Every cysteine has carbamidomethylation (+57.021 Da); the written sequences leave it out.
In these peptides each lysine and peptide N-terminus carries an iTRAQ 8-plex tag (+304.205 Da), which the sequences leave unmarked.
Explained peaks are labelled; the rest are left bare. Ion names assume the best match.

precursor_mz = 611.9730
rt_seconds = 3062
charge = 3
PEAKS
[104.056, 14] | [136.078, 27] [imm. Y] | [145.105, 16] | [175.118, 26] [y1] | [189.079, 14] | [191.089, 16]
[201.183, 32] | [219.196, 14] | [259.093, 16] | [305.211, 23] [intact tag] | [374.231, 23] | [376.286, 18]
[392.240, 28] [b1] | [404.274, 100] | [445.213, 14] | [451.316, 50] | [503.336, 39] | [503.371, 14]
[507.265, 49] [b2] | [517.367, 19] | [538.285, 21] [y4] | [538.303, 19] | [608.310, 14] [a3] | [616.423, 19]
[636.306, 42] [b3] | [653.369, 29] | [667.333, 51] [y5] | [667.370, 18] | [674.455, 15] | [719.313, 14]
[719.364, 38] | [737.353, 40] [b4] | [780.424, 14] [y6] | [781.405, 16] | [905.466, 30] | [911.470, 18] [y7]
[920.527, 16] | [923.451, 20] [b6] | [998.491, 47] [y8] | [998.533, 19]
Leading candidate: SDETVSMIESYLR
Probability correct: 99%
Mods: only the fixed ones
Formula: C71[13C]7H128N19[15N]O28S
Calculated mass: 1832.9133 Da
Protein: Aconitate hydratase (Ahy_Scaffold1g107159, A0A444WUR2)
Location: 332-344
Precursor neutral mass: 1832.897 Da
Residues whose order the peaks leave open: S10-L12

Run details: The analysed material came from Arachis hypogaea. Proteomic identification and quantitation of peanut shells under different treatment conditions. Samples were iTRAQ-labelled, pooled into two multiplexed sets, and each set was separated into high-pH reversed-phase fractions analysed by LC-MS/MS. Experimental condition: run type: fraction series; material: shell; extract: high-pH reversed-phase peptide fraction; itraq channels: mixed treatment conditions. Digestion of the proteins employed trypsin. Measurements were performed with TripleTOF 5600 as the instrument.